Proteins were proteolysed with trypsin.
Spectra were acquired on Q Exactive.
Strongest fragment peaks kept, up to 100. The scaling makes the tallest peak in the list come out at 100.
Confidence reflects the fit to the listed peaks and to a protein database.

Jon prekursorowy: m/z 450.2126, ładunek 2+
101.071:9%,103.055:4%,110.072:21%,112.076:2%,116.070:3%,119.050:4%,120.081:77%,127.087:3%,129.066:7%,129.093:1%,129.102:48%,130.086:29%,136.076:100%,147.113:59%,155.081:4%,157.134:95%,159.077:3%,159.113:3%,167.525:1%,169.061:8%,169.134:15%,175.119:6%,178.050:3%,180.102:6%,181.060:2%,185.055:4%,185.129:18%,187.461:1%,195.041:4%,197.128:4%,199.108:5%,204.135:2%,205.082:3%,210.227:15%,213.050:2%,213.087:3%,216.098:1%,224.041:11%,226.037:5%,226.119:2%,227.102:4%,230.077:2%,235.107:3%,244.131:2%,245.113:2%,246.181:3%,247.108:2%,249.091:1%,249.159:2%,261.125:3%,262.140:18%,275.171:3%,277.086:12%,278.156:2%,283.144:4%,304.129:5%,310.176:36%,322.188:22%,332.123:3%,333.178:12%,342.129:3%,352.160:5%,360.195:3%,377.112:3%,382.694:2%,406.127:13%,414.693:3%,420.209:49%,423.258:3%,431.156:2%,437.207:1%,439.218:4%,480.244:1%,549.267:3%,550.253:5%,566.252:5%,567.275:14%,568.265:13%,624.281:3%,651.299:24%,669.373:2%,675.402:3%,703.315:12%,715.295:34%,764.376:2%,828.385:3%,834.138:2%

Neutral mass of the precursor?
898.411 Da = 2 × (m/z − 1.00728).

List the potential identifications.
ALM(ox)EEYK
Confidence in the match: very strong

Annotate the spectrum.
147.11 y1, 310.18 y2, 439.22 y3, 568.27 y4, 715.30 y5, 828.39 y6, 414.69 y6++, 185.13 b2, 129.10 y1-H2O, 130.09 y1-NH3, 550.25 y4-H2O, 651.30 y5-CH4SO, 382.69 y6-CH4SO++, 157.13 a2, 249.09 int(M(ox)E-CO), 261.13 int(LM(ox)), 277.09 int(M(ox)E), 406.13 int(M(ox)EE), 136.08 imm Y

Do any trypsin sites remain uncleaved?
No, none.